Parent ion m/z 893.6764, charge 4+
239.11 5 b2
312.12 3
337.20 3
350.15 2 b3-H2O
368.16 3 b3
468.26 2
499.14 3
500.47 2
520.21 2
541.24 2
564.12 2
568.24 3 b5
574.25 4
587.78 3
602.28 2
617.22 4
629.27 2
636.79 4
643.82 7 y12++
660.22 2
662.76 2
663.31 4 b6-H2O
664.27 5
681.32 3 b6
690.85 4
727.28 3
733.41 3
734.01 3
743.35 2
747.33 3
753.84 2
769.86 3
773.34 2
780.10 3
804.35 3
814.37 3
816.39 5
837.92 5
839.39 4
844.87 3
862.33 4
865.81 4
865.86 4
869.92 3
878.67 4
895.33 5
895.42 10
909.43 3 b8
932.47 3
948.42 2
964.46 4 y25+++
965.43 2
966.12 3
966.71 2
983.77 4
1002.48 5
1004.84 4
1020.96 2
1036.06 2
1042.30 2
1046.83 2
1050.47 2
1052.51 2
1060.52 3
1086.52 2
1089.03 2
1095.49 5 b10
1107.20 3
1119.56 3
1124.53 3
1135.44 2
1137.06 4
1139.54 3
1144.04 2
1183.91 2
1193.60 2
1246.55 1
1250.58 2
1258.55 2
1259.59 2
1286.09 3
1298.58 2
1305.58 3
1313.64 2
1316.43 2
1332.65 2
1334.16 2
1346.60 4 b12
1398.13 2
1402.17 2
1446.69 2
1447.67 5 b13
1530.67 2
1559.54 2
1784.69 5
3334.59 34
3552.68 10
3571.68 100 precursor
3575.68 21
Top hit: THEAEIVEGENHTYC(cam)IRFVPAEMGMHTVSVK (confidence 90%)
Modified residues: carbamidomethylation on C15 | Molecular formula: C154H239N43O49S3 | Precursor error: +2.0 ppm | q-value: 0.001 | Protein: Filamin-A (Flna, Q8BTM8) | Organism: Mus musculus | Measured neutral mass: 3570.676 Da | Order taken from the database: T1-H2, A4-E5, V7-E8, G9-E10, N11-H12, Y14-V19, P20-K31

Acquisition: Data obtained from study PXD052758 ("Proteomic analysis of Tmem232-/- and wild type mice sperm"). The sample is from Mus musculus. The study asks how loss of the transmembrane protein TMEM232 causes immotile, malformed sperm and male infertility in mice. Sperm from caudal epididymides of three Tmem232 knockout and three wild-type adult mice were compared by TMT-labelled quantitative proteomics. Experimental condition: material: sperm from caudal epididymis; time: 8 weeks old; multiplexed genotypes: Tmem232 knockout and wild type. Proteins were proteolysed with trypsin. Spectra from timsTOF Pro. Peaks come from MaxQuant's processed lists, in which most multiply charged fragments are given as 1+.